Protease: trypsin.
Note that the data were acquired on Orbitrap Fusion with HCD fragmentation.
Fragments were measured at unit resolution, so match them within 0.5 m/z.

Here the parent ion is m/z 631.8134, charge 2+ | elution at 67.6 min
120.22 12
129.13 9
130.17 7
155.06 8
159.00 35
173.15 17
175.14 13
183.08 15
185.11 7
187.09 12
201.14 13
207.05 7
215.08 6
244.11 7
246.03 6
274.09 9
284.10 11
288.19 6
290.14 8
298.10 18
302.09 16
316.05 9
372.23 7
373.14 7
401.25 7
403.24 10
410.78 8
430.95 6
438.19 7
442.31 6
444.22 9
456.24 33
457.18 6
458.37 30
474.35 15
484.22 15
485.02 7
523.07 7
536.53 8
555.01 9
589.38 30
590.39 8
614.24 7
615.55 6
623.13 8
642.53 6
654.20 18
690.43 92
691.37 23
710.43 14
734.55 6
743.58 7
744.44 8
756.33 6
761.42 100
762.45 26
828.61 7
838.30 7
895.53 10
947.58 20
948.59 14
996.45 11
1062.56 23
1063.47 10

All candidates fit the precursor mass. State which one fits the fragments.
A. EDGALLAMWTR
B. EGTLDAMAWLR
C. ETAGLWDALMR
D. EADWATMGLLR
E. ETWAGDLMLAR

Option D. In terms of matched b and y ions, the counts are 3 for A, 5 for B, 2 for C, 12 for D and 3 for E.

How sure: 99%
Fragment ions: 175.14 y1 | 401.25 y3 | 458.37 y4 | 589.38 y5 | 690.43 y6 | 761.42 y7 | 947.58 y8 | 1062.56 y9 | 201.14 b2 | 316.05 b3 | 743.58 y7-H2O | 744.44 y7-NH3 | 372.23 y7-H2O²⁺ | 183.08 b2-H2O | 298.10 b3-H2O | 484.22 b4-H2O | 173.15 a2 | 474.35 y8²⁺ or a4 | 159.00 imm(W) | 590.39 y5+i | 691.37 y6+i | 762.45 y7+i | 948.59 y8+i | 1063.47 y9+i